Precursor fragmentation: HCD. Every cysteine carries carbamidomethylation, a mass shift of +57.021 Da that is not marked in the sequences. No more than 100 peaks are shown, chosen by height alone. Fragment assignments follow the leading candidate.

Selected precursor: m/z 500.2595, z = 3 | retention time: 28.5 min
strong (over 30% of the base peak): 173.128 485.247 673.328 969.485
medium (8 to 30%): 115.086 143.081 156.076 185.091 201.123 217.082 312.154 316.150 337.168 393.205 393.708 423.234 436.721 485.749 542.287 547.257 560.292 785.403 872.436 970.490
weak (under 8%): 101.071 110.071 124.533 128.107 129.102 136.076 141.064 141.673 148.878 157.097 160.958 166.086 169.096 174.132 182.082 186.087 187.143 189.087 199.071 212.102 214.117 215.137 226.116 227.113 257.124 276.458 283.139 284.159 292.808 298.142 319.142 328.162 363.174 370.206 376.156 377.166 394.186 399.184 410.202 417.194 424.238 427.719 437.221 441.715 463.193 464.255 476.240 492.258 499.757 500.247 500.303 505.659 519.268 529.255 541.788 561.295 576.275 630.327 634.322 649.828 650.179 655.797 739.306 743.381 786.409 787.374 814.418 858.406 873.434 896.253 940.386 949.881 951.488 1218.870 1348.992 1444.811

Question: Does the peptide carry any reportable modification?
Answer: No, none.

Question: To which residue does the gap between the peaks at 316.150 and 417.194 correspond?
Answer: Gap of 101.044 observed, consistent with residue mass 101.048 for threonine (T).

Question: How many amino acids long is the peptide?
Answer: Its length is 14 residues.

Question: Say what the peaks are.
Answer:
imm(Q): 101.071
imm(H): 110.071
y1: 156.076
int(PS-CO): 157.097
a2: 173.128
a2 isotope: 174.132
int(PS): 185.091
int(TL-CO): 187.143
int(DT-CO): 189.087
int(DT-H2O): 199.071
b2: 201.123
int(TL): 215.137
int(DT): 217.082
int(PQ): 226.116
y2: 227.113
b3-H2O: 298.142
b3: 316.150
int(PQH): 363.174
y7++: 393.205
y7++ isotope: 393.708
b4-H2O: 399.184
int(PSPQ): 410.202
b4: 417.194
y4: 423.234
y4 isotope: 424.238
y8-H2O++: 427.719
y8++: 436.721
y8++ isotope: 437.221
y9-H2O++: 476.240
y9++: 485.247
y9++ isotope: 485.749
y10++: 541.788
y10++ isotope: 542.287
int(PSPQH): 547.257
y5: 560.292
y5 isotope: 561.295
y12++: 649.828
y7: 785.403
y7 isotope: 786.409
y8: 872.436
y8 isotope: 873.434
y9: 969.485
y9 isotope: 970.490

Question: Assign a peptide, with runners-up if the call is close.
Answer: TVDTLPSPQHPVAH
Confidence in the match: confident

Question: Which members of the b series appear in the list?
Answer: b2, b3 and b4.

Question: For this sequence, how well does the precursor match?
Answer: Against the calculated m/z of 500.2598, the error is -0.6 ppm.